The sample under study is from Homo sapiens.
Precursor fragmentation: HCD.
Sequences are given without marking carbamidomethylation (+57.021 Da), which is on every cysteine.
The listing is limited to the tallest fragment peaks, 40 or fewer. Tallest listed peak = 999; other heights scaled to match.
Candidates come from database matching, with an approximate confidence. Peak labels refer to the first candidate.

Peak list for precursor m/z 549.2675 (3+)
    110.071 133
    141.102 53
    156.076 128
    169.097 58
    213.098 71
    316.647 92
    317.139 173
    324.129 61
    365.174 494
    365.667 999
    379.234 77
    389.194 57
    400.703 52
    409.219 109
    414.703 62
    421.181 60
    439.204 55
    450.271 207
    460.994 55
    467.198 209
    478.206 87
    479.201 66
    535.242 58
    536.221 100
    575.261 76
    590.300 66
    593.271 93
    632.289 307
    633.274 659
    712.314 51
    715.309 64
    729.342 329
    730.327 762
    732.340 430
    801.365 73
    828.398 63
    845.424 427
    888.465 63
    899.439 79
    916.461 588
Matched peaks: 156.076 is y1; 213.098 is y2; 479.201 is y4; 536.221 is y5; 633.274 is y6; 317.139 is y6++; 730.327 is y7; 365.667 is y7++; 801.365 is y8; 590.300 is y12++; 467.198 is b4; 732.340 is b7; 845.424 is b8; 916.461 is b9; 324.129 is y3-H2O; 715.309 is b7-NH3; 828.398 is b8-NH3; 414.703 is b8-NH3++; 899.439 is b9-NH3; 439.204 is a4; 888.465 is a9; 141.102 is PA-CO internal; 169.097 is PA internal; 379.234 is PPAL internal; 389.194 is PPGH internal; 421.181 is PGHQ(deam) internal; 450.271 is PPALA internal; 478.206 is PGHQ(deam)G internal; 575.261 is PPGHQ(deam)G internal; 110.071 is immonium H
Putative peptide: NSQHPPALAPPGHQ(deam)GH, probability 99%
Formula: C71H104N24O22 | Calculated mass: 1644.7757 Da | Explained intensity: 79% | Backbone bonds with an ion: 9 of 15 | Protein's organism: Homo sapiens | Neutral mass: 1644.781 Da | Order not fixed by the main ion series: N1-H4, P5-A7, H13-Q14